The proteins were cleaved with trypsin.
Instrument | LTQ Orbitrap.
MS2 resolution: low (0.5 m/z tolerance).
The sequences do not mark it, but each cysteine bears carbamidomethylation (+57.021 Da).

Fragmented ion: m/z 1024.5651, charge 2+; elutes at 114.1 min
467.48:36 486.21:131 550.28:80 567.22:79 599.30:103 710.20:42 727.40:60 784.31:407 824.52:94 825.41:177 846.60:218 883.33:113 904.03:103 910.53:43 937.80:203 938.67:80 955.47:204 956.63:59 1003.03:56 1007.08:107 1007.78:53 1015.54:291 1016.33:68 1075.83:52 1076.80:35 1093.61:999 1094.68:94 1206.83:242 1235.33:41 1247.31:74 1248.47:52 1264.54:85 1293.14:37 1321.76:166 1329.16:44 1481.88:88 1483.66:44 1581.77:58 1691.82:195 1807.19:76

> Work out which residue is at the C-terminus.
Residue: lysine (K).

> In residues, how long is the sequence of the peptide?
The peptide is 18 residues long.

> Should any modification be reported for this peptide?
The answer is yes: a heavy SILAC label on K18.

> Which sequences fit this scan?
QLDPLCDIPLVGFINSLK[Label:13C(6)]
Match confidence: confident
Could also be: -

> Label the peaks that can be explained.
y4: 467.48
b5-NH3: 550.28
b5: 567.22
b6-NH3: 710.20
y7: 784.31
b7-H2O: 824.52
b7-NH3: 825.41
y15²⁺: 846.60
y8: 883.33
y16²⁺: 904.03
b8: 955.47
b8 13C: 956.63
p-H2O²⁺: 1015.54
y10: 1093.61
y10 13C: 1094.68
y11: 1206.83
b11: 1264.54
y12: 1321.76
y13: 1481.88
b14: 1581.77
y15: 1691.82
y16: 1807.19

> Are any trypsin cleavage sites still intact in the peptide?
Missed cleavages: none.

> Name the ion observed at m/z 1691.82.
Assignment for m/z 1691.82: y15, i.e. the last 15 residues (PLCDIPLVGFINSLK), charge 1+.